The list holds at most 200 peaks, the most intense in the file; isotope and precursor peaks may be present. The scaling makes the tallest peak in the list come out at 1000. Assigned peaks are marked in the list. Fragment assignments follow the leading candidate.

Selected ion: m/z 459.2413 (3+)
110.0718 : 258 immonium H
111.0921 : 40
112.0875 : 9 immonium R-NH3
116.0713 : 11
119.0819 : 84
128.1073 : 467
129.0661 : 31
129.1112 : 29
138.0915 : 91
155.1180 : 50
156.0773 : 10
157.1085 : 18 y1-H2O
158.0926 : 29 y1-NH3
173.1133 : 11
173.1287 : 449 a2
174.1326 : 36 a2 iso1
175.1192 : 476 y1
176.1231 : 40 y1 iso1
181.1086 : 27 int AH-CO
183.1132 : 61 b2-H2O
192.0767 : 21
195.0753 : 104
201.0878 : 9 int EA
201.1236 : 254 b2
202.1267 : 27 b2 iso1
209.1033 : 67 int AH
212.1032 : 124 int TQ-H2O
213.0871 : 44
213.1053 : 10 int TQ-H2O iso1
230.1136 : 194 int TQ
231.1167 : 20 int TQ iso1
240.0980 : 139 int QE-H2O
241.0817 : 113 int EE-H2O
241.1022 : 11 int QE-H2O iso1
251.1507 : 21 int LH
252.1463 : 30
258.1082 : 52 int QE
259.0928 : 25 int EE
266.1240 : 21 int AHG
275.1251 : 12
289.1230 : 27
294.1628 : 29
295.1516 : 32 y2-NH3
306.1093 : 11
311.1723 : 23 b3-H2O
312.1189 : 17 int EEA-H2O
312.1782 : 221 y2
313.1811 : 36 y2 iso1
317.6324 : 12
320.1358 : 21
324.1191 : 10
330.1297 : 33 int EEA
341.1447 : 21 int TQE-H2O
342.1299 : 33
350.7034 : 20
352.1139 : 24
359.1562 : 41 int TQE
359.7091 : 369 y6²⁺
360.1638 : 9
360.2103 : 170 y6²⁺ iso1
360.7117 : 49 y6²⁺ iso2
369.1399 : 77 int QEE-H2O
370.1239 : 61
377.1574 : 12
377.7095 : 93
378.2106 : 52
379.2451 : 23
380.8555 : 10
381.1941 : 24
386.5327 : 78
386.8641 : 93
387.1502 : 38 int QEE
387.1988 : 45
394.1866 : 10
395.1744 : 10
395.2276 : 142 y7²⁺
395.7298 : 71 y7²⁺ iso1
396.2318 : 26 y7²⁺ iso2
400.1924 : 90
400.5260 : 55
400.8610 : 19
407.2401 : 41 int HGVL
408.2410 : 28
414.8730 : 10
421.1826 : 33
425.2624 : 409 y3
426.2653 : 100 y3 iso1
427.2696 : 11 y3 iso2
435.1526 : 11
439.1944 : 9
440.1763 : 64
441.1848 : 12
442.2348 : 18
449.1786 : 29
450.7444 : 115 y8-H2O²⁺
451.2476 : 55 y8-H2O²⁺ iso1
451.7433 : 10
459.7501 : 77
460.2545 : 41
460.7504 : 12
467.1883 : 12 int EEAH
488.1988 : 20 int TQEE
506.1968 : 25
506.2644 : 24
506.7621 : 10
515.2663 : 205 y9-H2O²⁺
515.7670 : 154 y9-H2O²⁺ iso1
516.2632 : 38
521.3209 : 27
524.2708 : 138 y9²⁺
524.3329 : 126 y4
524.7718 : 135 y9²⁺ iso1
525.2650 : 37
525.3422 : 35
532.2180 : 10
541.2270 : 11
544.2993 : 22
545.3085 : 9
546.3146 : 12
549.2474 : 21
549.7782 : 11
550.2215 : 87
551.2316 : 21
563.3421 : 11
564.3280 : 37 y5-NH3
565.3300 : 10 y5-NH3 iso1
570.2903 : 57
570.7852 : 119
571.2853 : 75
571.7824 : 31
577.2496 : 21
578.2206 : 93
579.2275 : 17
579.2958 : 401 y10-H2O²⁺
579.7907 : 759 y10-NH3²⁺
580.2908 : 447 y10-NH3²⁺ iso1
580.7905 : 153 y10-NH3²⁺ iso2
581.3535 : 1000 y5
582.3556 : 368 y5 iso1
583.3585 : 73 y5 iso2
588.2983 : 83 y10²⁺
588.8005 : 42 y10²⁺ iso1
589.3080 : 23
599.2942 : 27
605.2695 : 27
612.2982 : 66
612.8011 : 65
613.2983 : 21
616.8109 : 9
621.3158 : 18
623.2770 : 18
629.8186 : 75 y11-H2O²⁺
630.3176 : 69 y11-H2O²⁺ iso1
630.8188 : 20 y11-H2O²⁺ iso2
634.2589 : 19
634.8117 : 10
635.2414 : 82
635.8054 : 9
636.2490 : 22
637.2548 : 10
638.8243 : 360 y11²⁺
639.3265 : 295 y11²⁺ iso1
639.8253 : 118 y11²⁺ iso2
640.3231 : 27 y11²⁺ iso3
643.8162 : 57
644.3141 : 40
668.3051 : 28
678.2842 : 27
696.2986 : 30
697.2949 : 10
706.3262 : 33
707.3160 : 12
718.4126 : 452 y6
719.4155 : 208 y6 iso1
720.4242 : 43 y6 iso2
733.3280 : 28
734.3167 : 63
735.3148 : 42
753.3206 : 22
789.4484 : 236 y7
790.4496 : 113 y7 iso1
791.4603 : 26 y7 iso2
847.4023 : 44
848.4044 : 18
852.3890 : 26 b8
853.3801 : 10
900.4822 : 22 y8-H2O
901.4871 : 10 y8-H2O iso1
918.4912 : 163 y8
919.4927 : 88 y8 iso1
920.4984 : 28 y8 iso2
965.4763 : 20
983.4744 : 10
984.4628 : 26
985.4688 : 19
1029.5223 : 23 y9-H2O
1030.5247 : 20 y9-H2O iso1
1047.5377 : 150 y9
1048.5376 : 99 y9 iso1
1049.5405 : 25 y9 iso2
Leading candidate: VTQEEAHGVLHR (0.99)
Modified residues: none; Chemical formula: C58H94N20O19; Theoretical neutral mass: 1374.7004 Da; Matched intensity: 74%; Species: Homo sapiens; Neutral mass: 1374.702 Da

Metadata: The sample was sourced from Homo sapiens. How were the ions fragmented? By HCD.